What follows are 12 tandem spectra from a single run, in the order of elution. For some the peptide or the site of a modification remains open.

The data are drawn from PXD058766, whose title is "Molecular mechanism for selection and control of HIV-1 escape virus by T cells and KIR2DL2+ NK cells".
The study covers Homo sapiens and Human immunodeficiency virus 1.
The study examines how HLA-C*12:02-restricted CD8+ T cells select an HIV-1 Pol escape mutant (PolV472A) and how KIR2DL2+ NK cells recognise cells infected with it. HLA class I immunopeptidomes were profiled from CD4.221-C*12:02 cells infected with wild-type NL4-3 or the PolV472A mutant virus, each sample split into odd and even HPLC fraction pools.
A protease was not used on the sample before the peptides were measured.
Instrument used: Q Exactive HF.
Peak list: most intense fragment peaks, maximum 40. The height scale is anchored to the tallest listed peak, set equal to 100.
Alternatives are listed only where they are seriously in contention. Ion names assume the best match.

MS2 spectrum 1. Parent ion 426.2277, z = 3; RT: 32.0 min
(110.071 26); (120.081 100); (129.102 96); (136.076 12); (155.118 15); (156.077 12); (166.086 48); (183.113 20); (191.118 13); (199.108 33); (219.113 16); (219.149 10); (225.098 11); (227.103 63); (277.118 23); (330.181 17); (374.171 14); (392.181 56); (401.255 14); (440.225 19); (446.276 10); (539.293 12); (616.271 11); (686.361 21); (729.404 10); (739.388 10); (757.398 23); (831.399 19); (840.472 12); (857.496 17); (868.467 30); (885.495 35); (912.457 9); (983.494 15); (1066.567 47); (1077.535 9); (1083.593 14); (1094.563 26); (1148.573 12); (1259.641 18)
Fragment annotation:
| m/z | ion |
|---|---|
| 166.086 | y1 |
| 392.181 | y3 |
| 616.271 | y5 |
| 831.399 | y7 |
| 1077.535 | y9 |
| 1148.573 | y10 |
| 446.276 | b4 |
| 885.495 | b8 |
| 277.118 | y2-18 |
| 374.171 | y3-18 |
| 912.457 | y8-18 |
| 183.113 | b2-17 |
| 330.181 | b3-17 |
| 868.467 | b8-17 |
| 1094.563 | b10-17 |
| 857.496 | a8 |
| 191.118 | internal AF-28 |
| 199.108 | internal PE-28 |
| 219.113 | internal AF |
| 225.098 | internal SH |
| 227.103 | internal PE |
| 440.225 | internal SKSH |
| 110.071 | Imm-H |
| 120.081 | Imm-F |
Putative IDs:
1. KAFVSKSHPEF (confidence 99%)
Precursor error: +0.1 ppm
Intensity explained: 65%
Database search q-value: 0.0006
From protein: Ubiquitin carboxyl-terminal hydrolase 13 (USP13, Q92995)

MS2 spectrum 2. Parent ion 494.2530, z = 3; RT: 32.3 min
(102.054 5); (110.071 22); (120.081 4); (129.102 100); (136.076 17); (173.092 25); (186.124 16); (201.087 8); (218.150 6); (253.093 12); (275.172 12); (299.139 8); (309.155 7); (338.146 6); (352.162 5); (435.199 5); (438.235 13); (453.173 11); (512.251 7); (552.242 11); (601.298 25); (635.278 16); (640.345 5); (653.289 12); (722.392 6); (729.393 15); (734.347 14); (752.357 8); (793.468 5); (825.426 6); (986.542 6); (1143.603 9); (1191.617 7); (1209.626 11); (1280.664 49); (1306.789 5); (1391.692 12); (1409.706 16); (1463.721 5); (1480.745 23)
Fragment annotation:
| m/z | ion |
|---|---|
| 218.150 | y2 |
| 275.172 | y3 |
| 438.235 | y4 |
| 601.298 | y5 |
| 729.393 | y6 |
| 1143.603 | y10 |
| 1280.664 | y11 |
| 1409.706 | y12 |
| 201.087 | b2 |
| 338.146 | b3 |
| 453.173 | b4 |
| 552.242 | b5 |
| 653.289 | b6 |
| 752.357 | b7 |
| 1391.692 | b12 |
| 635.278 | b6-18 |
| 734.347 | b7-18 |
| 173.092 | a2 |
| 1480.745 | precursor |
| 186.124 | internal GK |
| 253.093 | internal HD |
| 352.162 | internal HDV |
| 512.251 | internal KYYG |
| 102.054 | Imm-E |
| 110.071 | Imm-H |
| 136.076 | Imm-Y |
Putative IDs:
1. AEHDVTVKYYGKA (confidence 99%)
Precursor error: +0.9 ppm
Intensity explained: 67%
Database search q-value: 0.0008
From protein: Xaa-Arg dipeptidase (PM20D2, Q8IYS1)

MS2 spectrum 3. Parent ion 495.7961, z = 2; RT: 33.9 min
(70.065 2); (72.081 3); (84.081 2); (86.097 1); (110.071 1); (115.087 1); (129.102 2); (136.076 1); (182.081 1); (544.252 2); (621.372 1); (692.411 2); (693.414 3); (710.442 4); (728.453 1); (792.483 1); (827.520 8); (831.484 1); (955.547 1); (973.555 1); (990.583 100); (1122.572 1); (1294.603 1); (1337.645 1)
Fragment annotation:
| m/z | ion |
|---|---|
| 182.081 | y1 |
| 621.372 | y5 |
| 692.411 | y6 |
| 710.442 | b7 |
| 831.484 | y7-17 |
| 693.414 | b7-17 |
| 792.483 | b8-17 |
| 115.087 | a2 |
| 990.583 | precursor |
| 72.081 | Imm-V |
| 86.097 | Imm-L/I |
| 136.076 | Imm-Y |
Putative IDs:
1. AARAALRVY (confidence 90%)
Precursor error: +0.6 ppm
Intensity explained: 83%
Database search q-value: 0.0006
From protein: Polyprenol dehydrogenase (DHRSX, Q8N5I4)

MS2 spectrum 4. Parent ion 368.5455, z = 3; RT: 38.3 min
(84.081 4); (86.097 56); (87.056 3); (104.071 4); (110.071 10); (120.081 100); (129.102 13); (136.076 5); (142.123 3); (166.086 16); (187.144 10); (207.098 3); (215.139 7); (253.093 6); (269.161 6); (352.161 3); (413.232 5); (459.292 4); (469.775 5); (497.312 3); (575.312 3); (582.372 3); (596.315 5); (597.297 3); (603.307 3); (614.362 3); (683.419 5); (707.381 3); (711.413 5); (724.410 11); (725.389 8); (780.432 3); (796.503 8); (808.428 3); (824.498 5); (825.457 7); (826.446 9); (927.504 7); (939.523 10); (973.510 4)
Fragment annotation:
| m/z | ion |
|---|---|
| 166.086 | y1 |
| 215.139 | b2 |
| 614.362 | b5 |
| 711.413 | b6 |
| 824.498 | b7 |
| 469.775 | b8(2+) |
| 973.510 | y8-17 |
| 187.144 | a2 |
| 683.419 | a6 |
| 796.503 | a7 |
| 84.081 | Imm-K-17 |
| 86.097 | Imm-L/I |
| 87.056 | Imm-N |
| 120.081 | Imm-F |
Putative IDs:
1. ITKDRPINF (confidence 98%)
Precursor error: +1.1 ppm
Intensity explained: 62%
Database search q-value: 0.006
From protein: Sentrin-specific protease 1 (SENP1, Q9P0U3)

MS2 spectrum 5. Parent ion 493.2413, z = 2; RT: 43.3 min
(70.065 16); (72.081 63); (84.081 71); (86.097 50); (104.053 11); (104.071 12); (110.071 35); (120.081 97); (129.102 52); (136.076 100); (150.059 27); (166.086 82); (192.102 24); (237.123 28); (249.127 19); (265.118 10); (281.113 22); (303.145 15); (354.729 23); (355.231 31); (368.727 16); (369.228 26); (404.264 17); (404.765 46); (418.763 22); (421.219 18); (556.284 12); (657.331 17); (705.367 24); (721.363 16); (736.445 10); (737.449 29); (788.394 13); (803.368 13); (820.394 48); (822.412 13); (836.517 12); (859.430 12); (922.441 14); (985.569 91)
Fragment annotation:
| m/z | ion |
|---|---|
| 166.086 | y1 |
| 281.113 | y2 |
| 721.363 | y6 |
| 822.412 | y7 |
| 265.118 | b2 |
| 421.219 | b3 |
| 705.367 | b6 |
| 820.394 | b7 |
| 803.368 | b7-17 |
| 237.123 | a2 |
| 86.097 | Imm-L/I |
| 120.081 | Imm-F |
| 136.076 | Imm-Y |
Putative IDs:
1. YTRLGNDF (confidence 99%)
Precursor error: +1.6 ppm
Intensity explained: 41%
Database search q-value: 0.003
From protein: Small ribosomal subunit protein eS17 (RPS17, P08708)

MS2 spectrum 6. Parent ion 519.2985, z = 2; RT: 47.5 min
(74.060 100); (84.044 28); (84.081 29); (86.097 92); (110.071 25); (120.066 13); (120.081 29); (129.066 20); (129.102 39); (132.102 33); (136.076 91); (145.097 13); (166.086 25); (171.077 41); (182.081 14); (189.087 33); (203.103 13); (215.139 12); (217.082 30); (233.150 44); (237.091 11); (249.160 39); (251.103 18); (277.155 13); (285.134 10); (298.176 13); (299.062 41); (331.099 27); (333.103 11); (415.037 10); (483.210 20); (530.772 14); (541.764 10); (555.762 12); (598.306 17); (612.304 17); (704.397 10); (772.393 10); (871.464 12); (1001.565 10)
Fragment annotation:
| m/z | ion |
|---|---|
| 132.102 | y1 |
| 233.150 | y2 |
| 277.155 | b2 |
| 704.397 | b6 |
| 215.139 | y2-18 |
| 249.160 | a2 |
| 74.060 | Imm-T |
| 86.097 | Imm-L/I |
| 136.076 | Imm-Y |
Putative IDs:
1. YLTVNLTTL (confidence 70%)
2. YLKEAVTTL (confidence 15%)
Different peptides fit this precursor.

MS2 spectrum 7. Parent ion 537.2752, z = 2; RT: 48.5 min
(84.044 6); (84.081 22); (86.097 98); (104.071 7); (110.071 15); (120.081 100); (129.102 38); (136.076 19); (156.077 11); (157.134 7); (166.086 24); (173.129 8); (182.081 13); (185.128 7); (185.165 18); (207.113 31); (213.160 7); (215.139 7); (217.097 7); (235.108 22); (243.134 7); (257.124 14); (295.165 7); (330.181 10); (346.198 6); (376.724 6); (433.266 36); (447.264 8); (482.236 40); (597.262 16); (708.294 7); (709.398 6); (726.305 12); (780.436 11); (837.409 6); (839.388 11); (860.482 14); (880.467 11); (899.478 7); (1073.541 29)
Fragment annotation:
| m/z | ion |
|---|---|
| 166.086 | y1 |
| 899.478 | y7 |
| 1073.541 | precursor |
| 84.081 | Imm-K-17 |
| 120.081 | Imm-F |
Putative IDs:
1. SSKKWGSFF (confidence 90%)
Precursor error: +1.6 ppm
Intensity explained: 25%
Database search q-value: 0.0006
From protein: 5'-nucleotidase domain-containing protein 1 (NT5DC1, Q5TFE4)
Likely co-fragmented peptide: FSLEDPQTH, charge 2, m/z 537.25; its peaks: y1 156.077, b2 235.108, y2 257.124, y4 482.236, y5 597.262, y6 726.305, y7 839.388

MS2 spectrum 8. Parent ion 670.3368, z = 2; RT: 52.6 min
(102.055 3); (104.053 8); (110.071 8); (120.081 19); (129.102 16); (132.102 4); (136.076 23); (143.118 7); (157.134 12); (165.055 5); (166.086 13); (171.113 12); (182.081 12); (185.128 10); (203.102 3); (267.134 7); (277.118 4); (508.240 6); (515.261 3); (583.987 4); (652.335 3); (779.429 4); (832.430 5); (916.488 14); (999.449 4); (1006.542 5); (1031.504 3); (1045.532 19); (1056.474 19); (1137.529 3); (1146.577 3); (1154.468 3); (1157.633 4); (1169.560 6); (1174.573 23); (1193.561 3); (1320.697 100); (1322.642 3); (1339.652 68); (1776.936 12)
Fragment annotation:
| m/z | ion |
|---|---|
| 166.086 | y1 |
| 267.134 | y2 |
| 508.240 | y5 |
| 999.449 | y9 |
| 1056.474 | y10 |
| 1169.560 | y11 |
| 171.113 | b2 |
| 832.430 | b8 |
| 652.335 | b7-17 |
| 143.118 | a2 |
| 120.081 | Imm-F |
| 136.076 | Imm-Y |
Putative IDs:
1. VAIGGDRYPGSTF (confidence 99%)
Precursor error: +1.7 ppm
Intensity explained: 25%
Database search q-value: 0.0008
From protein: ATP-citrate synthase (ACLY, P53396)

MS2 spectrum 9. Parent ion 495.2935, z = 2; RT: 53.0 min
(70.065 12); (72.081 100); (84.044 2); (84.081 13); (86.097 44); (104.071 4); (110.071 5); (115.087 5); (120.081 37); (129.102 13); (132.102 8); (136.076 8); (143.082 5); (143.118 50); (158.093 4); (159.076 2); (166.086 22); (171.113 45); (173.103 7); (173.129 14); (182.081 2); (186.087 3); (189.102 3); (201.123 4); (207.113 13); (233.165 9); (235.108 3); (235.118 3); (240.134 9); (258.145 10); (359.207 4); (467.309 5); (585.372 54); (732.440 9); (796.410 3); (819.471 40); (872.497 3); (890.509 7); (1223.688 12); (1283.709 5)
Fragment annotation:
| m/z | ion |
|---|---|
| 132.102 | y1 |
| 585.372 | y5 |
| 732.440 | y6 |
| 819.471 | y7 |
| 890.509 | y8 |
| 171.113 | b2 |
| 258.145 | b3 |
| 872.497 | y8-18 |
| 240.134 | b3-18 |
| 143.118 | a2 |
| 159.076 | internal AS |
| 173.129 | internal TV-28 |
| 201.123 | internal TV |
| 207.113 | internal SF-28 |
| 235.108 | internal SF |
| 70.065 | Imm-P |
| 72.081 | Imm-V |
| 86.097 | Imm-L/I |
| 120.081 | Imm-F |
Putative IDs:
1. VASFPRTVL (confidence 99%)
Precursor error: +1.9 ppm
Intensity explained: 77%
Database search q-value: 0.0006
From protein: DNA replication ATP-dependent helicase/nuclease DNA2 (DNA2, P51530)

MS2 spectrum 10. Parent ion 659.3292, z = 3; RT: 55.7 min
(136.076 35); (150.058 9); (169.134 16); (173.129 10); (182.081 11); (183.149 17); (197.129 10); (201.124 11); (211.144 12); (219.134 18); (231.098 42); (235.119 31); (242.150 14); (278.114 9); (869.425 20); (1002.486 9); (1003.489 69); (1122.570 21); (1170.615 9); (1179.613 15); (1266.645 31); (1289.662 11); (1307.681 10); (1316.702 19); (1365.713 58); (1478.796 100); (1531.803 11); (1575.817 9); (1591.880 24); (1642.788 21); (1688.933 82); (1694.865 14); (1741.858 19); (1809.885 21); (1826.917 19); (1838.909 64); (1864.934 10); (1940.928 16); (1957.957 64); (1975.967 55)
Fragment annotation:
| m/z | ion |
|---|---|
| 150.058 | y1 |
| 1642.788 | y13 |
| 1741.858 | y14 |
| 1838.909 | y15 |
| 235.119 | b2 |
| 1307.681 | b11 |
| 1826.917 | b15 |
| 1289.662 | b11-18 |
| 1531.803 | b13-18 |
| 1694.865 | b14-18 |
| 1809.885 | b15-17 |
| 1975.967 | precursor |
| 136.076 | Imm-Y |
Putative IDs:
1. HPVELLARDFEKNYNM (confidence 90%)
Precursor error: +1.8 ppm
Intensity explained: 31%
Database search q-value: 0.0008
From protein: SPARC (SPARC, P09486)

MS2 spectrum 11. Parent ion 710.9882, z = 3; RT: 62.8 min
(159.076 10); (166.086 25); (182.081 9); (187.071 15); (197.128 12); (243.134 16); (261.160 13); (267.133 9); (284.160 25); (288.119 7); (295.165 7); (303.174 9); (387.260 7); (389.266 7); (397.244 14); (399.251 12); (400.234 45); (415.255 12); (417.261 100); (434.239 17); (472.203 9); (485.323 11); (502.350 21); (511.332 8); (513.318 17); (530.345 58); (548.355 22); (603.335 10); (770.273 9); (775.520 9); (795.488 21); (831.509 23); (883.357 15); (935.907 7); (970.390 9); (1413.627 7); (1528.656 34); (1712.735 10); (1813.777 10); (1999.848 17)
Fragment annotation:
| m/z | ion |
|---|---|
| 770.273 | b6 |
| 883.357 | b7 |
| 970.390 | b8 |
| 1413.627 | b12 |
| 1528.656 | b13 |
| 1712.735 | b15 |
| 1813.777 | b16 |
| 935.907 | b17(2+) |
| 1999.848 | b18 |
| 243.134 | y2-18 |
Putative IDs:
1. DDDWTHLSSKEVDPSTGEL (confidence 99%)
Precursor error: +1.8 ppm
Intensity explained: 19%
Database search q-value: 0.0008
From protein: Sequestosome-1 (SQSTM1, Q13501)

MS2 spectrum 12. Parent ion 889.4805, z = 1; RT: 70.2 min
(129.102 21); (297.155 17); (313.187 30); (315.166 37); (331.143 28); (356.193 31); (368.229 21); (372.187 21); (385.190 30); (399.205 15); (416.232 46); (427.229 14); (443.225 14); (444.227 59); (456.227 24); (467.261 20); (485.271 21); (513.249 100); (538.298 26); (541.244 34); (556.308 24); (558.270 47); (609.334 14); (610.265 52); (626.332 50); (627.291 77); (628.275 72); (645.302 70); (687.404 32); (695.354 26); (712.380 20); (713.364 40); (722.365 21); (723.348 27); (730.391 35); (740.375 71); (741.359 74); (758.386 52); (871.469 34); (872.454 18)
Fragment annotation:
| m/z | ion |
|---|---|
| 687.404 | y7 |
| 331.143 | b4 |
| 444.227 | b5 |
| 558.270 | b6 |
| 645.302 | b7 |
| 758.386 | b8 |
| 541.244 | b6-17 |
| 627.291 | b7-18 |
| 628.275 | b7-17 |
| 740.375 | b8-18 |
| 741.359 | b8-17 |
| 416.232 | a5 |
| 730.391 | a8 |
| 871.469 | precursor-18 |
| 872.454 | precursor-17 |
| 297.155 | internal LNS-18 |
| 313.187 | internal AAGL |
| 315.166 | internal LNS |
| 356.193 | internal AGLN |
| 372.187 | internal GLNS |
Putative IDs:
1. MAAGLNSIL (confidence 99%)
Precursor error: -0.7 ppm
Intensity explained: 60%
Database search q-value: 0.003
From protein: Sorting nexin-29 (SNX29, Q8TEQ0)